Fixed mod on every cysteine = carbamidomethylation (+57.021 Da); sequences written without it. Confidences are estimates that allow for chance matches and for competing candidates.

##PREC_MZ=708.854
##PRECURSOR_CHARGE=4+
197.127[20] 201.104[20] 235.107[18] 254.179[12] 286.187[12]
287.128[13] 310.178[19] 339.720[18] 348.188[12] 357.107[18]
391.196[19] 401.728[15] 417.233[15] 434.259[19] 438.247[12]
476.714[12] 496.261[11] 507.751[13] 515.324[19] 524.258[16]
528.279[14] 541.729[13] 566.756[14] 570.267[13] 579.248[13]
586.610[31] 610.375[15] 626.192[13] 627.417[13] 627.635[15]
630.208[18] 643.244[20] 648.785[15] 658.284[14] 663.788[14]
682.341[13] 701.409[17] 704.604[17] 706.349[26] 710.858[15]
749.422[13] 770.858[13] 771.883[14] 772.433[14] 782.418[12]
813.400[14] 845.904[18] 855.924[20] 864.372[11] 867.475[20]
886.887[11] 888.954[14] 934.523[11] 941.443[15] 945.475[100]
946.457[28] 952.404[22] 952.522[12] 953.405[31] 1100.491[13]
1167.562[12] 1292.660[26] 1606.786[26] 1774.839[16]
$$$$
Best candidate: RKPVEGYDISFLITNFHTEQM[+15.9949]YK, probability 90%
Mods: oxidation on M21
Elemental formula: C129H194N32O38S
Calculated mass: 2831.3953 Da
Intensity explained: 25%
Backbone bonds with an ion: 7 of 22
Protein: Actin-related protein 2/3 complex subunit 4 (Arpc4, P59999)
Protein positions: 106-128
Neutral mass: 2831.387 Da
Matched peaks: y2 at 310.18 | y7++ at 476.71 | y8-NH3++ at 541.73 | b5 at 610.38 | y10-H2O++ at 648.79 | prec-NH3++++ at 704.60 | b15++ at 867.48 | b8 at 945.48 | y7 at 952.40 | y19-H2O++ at 1167.56 | b11 at 1292.66 | y14 at 1774.84

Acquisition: Organism of origin: Mus musculus. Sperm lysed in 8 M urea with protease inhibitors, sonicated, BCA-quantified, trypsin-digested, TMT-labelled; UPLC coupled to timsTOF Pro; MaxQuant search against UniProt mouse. Conditions of this sample: material: sperm from caudal epididymis; time: 8 weeks old; multiplexed genotypes: Tmem232 knockout and wild type. The peptides come from proteins digested with trypsin. The spectra were recorded on timsTOF Pro. Fragment peaks have been charge-reduced to 1+ wherever their charge could be determined.